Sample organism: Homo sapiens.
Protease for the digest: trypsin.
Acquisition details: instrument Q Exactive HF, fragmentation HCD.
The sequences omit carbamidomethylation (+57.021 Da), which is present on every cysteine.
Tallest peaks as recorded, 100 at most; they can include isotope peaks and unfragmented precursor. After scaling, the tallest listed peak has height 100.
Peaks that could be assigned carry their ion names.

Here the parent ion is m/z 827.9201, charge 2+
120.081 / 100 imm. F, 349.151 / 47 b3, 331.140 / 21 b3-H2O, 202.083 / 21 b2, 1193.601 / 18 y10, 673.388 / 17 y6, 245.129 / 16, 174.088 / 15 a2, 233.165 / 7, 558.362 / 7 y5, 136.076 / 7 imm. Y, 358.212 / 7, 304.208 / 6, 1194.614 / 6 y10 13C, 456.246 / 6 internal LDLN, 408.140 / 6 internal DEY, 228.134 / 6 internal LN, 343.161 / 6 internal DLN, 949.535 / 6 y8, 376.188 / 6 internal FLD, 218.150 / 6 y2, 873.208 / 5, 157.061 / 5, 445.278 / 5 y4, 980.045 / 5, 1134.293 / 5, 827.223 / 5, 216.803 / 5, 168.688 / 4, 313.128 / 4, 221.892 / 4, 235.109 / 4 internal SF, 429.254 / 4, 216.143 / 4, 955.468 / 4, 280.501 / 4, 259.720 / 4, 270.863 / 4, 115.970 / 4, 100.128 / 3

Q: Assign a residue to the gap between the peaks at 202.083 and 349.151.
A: Delta = 147.068; match: phenylalanine (F) (residue mass 147.068).

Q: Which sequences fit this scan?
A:
  NSFLDEYLDLNIAK: 99%

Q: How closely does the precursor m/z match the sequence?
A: The m/z should be 827.9198 in theory, so the error is +0.4 ppm.

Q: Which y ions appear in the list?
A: y2, y4, y5, y6, y8 and y10.